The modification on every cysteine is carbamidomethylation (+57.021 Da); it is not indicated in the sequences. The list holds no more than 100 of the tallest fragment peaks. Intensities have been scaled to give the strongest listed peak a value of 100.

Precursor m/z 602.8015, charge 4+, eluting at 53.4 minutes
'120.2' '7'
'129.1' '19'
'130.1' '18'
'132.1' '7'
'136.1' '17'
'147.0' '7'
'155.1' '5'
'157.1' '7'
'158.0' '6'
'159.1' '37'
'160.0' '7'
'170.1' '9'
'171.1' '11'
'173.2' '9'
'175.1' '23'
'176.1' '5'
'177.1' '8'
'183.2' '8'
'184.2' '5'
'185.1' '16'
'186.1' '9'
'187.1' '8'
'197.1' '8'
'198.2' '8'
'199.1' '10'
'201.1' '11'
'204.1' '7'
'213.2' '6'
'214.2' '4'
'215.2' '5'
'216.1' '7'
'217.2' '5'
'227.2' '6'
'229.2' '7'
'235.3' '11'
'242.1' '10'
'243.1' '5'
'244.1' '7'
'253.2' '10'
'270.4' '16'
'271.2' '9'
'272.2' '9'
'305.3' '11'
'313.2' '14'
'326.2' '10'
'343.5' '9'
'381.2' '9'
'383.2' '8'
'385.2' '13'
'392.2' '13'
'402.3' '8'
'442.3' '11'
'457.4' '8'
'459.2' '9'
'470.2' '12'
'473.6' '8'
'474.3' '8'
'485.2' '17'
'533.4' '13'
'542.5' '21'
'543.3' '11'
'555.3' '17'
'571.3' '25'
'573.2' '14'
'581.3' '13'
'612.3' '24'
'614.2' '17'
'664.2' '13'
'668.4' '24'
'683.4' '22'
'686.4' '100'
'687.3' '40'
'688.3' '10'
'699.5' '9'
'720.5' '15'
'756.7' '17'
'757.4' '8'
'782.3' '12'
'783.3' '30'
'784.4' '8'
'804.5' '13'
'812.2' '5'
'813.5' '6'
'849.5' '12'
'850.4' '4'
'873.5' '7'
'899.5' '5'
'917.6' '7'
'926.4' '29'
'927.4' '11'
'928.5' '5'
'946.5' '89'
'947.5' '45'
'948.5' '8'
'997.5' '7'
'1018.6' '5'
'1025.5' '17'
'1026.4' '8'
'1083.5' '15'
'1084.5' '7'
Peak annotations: 175.1 (y1 +R), 470.2 (y4 +PVV), 720.5 (y6 +SY), 849.5 (y7 +E), 946.5 (y8 +P), 1083.5 (y9 +H), 699.5 (y13^2+), 813.5 (y15^2+ +LD), 385.2 (b3 +IRD), 442.3 (b4 +G), 571.3 (b5 +E), 686.4 (b6 +D), 783.3 (b7 +P), 392.2 (b7^2+), 614.2 (b12^2+), 1018.6 (b19^2+), 157.1 (y1-18), 253.2 (b2-17), 242.1 (a2), 136.1 (Y immonium), 687.3 (b6 isotope), 784.4 (b7 isotope), 850.4 (y7 isotope), 947.5 (y8 isotope), 1084.5 (y9 isotope)
Best match: IRDGEDPLDASGVHPESYPVVR, probability 99%
PTMs: none | Monoisotopic mass: 2407.1768 Da | Error: +0.0 ppm | Intensity explained: 40% | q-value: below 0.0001 | Stretches of unproven order: I1-D3, L8-D9, A10-G12, S17-Y18

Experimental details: The specimen is from Mycolicibacterium smegmatis. Experimental condition: material: whole cells; medium: Middlebrook 7H9; time: mid-exponential phase (OD600 0.8); genotype: nagA deletion mutant. The proteins had been digested by trypsin. Measured on Orbitrap Fusion. Expect fragment mass errors of up to 0.5 m/z.